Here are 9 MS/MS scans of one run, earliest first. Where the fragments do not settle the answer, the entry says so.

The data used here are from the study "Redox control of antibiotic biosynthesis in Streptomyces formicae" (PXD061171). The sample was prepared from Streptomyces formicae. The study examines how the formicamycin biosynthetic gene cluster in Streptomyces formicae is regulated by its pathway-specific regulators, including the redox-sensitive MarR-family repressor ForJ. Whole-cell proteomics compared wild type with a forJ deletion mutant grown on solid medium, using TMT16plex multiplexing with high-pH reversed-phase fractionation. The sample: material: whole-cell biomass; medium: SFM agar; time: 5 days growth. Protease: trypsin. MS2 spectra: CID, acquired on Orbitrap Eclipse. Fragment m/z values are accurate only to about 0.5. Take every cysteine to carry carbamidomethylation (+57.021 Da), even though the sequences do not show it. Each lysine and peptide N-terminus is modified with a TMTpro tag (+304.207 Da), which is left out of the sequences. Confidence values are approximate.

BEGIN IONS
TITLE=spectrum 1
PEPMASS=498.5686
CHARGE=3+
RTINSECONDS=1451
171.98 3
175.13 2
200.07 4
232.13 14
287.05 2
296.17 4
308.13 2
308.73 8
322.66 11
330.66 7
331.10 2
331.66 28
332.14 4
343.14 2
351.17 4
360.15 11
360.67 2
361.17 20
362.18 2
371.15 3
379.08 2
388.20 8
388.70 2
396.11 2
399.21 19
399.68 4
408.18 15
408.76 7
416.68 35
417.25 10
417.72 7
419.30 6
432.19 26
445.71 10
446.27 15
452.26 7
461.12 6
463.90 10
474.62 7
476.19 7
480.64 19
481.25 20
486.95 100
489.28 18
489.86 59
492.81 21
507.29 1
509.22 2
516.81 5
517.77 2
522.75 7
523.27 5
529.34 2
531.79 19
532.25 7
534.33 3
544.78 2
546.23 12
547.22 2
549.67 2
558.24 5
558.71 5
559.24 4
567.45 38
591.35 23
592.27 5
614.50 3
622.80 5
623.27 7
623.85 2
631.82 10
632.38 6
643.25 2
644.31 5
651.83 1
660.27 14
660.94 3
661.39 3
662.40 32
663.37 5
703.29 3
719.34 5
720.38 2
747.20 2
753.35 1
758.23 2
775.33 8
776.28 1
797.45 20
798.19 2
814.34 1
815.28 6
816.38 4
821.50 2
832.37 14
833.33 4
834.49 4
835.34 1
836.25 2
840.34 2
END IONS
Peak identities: 567.45 -> b10++ | 416.68 -> y8++ | 662.40 -> b5 | 331.66 -> b5++ | 432.19 -> y4 | 591.35 -> b4 | 492.81 -> prec-H2O+++ | 361.17 -> y3 | 480.64 -> y10++ | 531.79 -> b9++ | 232.13 -> y2 | 660.27 -> y6 | 832.37 -> y8 | 546.23 -> y5 | 360.15 -> b6++ | 631.82 -> b11++ | 388.20 -> y7++ | 775.33 -> y7 | 452.26 -> y9++ | 330.66 -> y6++ | 419.30 -> b2 | 663.37 -> b5 13C | 592.27 -> b4 13C | 719.34 -> b6 | 644.31 -> b5-H2O | 833.33 -> y8 13C | 534.33 -> b3 | 547.22 -> y5 13C | 343.14 -> y3-H2O | 720.38 -> b6 13C | 776.28 -> y7 13C
Peptide candidates:
- GGDGAGDNNAEGR: 99%
Calculated monoisotopic mass: 1492.6827 Da

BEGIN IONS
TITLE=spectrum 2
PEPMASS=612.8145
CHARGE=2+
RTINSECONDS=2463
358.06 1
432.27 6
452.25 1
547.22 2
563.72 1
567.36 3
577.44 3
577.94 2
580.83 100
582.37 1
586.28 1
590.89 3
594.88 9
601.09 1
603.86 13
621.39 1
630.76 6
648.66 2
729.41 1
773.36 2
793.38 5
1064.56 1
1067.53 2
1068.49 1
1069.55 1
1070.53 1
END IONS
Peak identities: 603.86 -> prec-H2O++ | 432.27 -> y4 | 793.38 -> b4
Peptide candidates:
- M[Oxidation]PEDLSGR: 90%
Calculated monoisotopic mass: 1223.6141 Da

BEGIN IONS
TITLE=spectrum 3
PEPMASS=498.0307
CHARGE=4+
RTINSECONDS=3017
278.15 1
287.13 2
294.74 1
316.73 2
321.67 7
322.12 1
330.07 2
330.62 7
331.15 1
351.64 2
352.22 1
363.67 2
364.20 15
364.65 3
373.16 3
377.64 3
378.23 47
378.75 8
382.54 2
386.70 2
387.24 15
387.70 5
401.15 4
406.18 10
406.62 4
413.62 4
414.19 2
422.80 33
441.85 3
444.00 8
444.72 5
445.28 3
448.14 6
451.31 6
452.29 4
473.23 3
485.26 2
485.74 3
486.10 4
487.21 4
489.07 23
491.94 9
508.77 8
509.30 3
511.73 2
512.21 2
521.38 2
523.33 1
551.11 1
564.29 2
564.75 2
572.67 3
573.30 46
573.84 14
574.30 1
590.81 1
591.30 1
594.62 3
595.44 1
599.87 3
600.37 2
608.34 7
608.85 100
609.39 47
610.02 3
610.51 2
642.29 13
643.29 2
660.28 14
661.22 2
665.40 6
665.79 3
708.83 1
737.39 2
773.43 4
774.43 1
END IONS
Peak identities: 608.85 -> y8++ | 573.30 -> b4 or y7++ | 422.80 -> b7++ | 387.24 -> b6++ | 660.28 -> b5 | 642.29 -> b5-H2O | 406.18 -> y8+++ | 491.94 -> y11+++ | 508.77 -> y6++ | 444.00 -> y9+++ | 451.31 -> y1 | 773.43 -> b6 | 661.22 -> b5 13C | 643.29 -> b5-H2O 13C | 774.43 -> b6 13C
Peptide candidates:
- GGPGSIAEQSVNHK: 99%
Calculated monoisotopic mass: 1988.0936 Da

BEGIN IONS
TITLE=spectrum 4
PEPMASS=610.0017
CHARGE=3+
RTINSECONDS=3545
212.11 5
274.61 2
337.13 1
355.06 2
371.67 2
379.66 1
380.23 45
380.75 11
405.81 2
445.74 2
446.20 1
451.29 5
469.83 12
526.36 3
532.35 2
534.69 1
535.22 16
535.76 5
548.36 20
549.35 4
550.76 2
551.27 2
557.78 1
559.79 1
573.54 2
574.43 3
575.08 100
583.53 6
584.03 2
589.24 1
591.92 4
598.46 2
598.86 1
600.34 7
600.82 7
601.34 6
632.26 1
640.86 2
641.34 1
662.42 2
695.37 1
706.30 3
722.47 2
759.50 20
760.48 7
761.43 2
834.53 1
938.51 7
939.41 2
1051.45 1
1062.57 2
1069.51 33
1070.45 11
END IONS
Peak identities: 575.08 -> b7-H2O++ | 380.23 -> y4++ | 1069.51 -> b6 | 759.50 -> y4 | 548.36 -> y2 | 535.22 -> b6++ | 469.83 -> b5++ | 1070.45 -> b6 13C | 938.51 -> b5 | 760.48 -> y4 13C | 451.29 -> y1 | 549.35 -> y2 13C | 526.36 -> b6-H2O++ | 445.74 -> y5++ | 274.61 -> y2++ | 939.41 -> b5 13C
Peptide candidates:
- QVYDQMPNPK: 99%
Calculated monoisotopic mass: 1826.9846 Da

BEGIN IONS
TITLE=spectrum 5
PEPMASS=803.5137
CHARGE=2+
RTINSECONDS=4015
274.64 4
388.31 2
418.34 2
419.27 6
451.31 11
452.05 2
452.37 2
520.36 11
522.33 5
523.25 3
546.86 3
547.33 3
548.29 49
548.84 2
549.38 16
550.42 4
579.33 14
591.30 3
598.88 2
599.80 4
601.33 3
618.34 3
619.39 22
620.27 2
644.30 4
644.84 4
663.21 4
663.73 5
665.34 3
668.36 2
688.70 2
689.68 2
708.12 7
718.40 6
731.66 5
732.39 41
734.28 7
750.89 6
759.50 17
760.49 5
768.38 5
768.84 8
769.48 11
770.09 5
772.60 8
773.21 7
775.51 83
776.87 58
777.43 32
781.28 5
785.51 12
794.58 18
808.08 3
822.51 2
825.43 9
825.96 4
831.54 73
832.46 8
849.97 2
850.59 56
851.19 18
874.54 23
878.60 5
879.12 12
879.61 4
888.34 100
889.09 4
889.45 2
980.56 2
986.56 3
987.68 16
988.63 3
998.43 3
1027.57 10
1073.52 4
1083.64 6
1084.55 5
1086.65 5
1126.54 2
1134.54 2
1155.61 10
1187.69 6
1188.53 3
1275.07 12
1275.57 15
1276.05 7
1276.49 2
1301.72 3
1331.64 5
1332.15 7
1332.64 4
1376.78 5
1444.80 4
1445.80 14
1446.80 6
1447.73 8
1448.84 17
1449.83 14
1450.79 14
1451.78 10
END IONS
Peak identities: 775.51 -> y5 | 831.54 -> b5 | 732.39 -> b4 | 874.54 -> y6 | 619.39 -> b3 | 794.58 -> prec-H2O++ | 987.68 -> y7 | 579.33 -> y3 | 451.31 -> y1 | 520.36 -> b2 | 1027.57 -> b7 | 1155.61 -> b9 | 832.46 -> b5 13C | 1187.69 -> y9 | 419.27 -> b1 | 1086.65 -> y8 | 522.33 -> y2 | 988.63 -> y7 13C | 601.33 -> b3-H2O | 1188.53 -> y9 13C | 591.30 -> a3 | 620.27 -> b3 13C
Peptide candidates:
- NTVIVPVGAK: 99%
Calculated monoisotopic mass: 1605.0111 Da

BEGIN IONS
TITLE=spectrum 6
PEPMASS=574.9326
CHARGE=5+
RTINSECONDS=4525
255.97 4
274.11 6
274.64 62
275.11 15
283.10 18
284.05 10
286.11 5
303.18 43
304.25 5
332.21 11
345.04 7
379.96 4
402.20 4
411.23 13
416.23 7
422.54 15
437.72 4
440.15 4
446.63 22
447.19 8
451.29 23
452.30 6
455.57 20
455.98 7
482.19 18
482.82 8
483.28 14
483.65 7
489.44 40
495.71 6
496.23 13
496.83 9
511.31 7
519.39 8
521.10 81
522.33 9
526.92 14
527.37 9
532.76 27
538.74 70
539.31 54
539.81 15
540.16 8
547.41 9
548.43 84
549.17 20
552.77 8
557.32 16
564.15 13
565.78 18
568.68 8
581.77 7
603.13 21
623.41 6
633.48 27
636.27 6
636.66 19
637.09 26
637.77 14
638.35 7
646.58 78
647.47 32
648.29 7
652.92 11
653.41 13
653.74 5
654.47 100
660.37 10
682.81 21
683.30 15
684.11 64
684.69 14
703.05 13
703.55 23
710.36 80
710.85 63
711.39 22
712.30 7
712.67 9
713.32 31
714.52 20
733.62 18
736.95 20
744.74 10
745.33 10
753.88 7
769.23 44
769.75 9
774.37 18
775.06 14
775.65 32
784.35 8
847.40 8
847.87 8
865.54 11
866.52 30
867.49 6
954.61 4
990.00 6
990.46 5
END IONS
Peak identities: 548.43 -> y2 | 633.48 -> b6++ | 703.55 -> y11++ | 451.29 -> y1 | 733.62 -> b8++ | 753.88 -> y12++ | 452.30 -> y1 13C | 954.61 -> b12++
Peptide candidates:
- NLGKDEVTLDLTAAGTDPK: 99%
Calculated monoisotopic mass: 2869.6218 Da

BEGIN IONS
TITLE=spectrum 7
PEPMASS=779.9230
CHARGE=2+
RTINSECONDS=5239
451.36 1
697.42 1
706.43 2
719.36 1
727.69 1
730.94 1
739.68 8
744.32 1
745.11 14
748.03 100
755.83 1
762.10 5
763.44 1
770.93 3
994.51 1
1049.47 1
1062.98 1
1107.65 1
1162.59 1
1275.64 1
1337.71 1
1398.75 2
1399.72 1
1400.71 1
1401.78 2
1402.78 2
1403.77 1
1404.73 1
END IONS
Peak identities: 770.93 -> prec-H2O++
Peptide candidates:
- M[Oxidation]LAQYIASWR: 60%

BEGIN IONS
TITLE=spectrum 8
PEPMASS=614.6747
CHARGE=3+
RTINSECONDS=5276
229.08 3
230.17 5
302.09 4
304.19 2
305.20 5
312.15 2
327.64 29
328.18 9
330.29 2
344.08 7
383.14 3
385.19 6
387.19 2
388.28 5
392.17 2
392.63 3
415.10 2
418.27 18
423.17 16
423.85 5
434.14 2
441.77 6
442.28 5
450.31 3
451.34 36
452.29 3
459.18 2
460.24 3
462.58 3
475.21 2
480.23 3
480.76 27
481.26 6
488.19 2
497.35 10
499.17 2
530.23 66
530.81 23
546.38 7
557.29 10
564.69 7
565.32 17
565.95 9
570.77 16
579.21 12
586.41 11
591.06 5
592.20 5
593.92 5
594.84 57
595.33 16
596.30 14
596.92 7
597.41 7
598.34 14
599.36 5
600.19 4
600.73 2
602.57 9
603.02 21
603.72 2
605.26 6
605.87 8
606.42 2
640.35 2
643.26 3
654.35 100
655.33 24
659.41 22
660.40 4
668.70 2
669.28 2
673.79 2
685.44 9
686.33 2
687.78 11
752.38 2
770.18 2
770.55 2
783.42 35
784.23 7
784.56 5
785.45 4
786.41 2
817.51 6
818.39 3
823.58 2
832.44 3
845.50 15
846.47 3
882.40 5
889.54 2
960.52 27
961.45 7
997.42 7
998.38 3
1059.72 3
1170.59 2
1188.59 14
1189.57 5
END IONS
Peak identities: 654.35 -> y6 | 530.23 -> b6++ | 594.84 -> b7++ | 783.42 -> y7 | 327.64 -> y6++ | 960.52 -> b5 | 480.76 -> b5++ | 655.33 -> y6 13C | 659.41 -> b3 | 418.27 -> b1 | 845.50 -> b4 | 1188.59 -> b7 | 557.29 -> y5 | 546.38 -> b2 | 997.42 -> y9 | 961.45 -> b5 13C | 784.23 -> y7 13C | 385.19 -> y3-H2O | 441.77 -> y8++ | 1189.57 -> b7 13C | 882.40 -> y8 | 660.40 -> b3 13C | 998.38 -> y9 13C | 460.24 -> y4 | 1059.72 -> b6 | 846.47 -> b4 13C | 392.17 -> y7++
Peptide candidates:
- LQLWDVEPPGVER: 99%
Calculated monoisotopic mass: 1841.0008 Da

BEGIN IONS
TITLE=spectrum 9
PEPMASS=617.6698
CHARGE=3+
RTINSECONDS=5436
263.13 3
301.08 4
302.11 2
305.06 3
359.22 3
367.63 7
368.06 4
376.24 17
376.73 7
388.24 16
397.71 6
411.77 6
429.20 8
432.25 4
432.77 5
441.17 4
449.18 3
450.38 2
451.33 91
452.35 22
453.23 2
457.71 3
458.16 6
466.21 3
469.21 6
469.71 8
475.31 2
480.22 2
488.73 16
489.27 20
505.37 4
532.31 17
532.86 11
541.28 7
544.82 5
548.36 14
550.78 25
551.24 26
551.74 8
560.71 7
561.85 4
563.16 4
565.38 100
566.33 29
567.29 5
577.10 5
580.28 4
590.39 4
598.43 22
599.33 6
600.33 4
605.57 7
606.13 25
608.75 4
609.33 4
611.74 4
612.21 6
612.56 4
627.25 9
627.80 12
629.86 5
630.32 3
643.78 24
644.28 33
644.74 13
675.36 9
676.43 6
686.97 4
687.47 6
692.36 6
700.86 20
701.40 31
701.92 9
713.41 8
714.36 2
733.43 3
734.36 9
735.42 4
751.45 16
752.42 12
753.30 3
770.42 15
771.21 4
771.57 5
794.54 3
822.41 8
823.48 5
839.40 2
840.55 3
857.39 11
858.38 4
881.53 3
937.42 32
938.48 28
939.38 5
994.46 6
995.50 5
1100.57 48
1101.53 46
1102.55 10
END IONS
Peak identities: 565.38 -> y2 | 451.33 -> y1 | 1100.57 -> b7 | 644.28 -> b8++ | 937.42 -> b6 | 566.33 -> y2 13C | 551.24 -> b7++ | 452.35 -> y1 13C | 489.27 -> b2 | 700.86 -> b9++ | 376.24 -> b1 | 751.45 -> y3 | 548.36 -> y2-NH3 | 675.36 -> b4 | 734.36 -> y3-NH3 | 469.71 -> b6++ | 822.41 -> b5 | 823.48 -> b5 13C | 735.42 -> y3-NH3 13C | 733.43 -> y3-H2O
Peptide candidates:
- ALDAFDYWNK: 99%
Calculated monoisotopic mass: 1849.9860 Da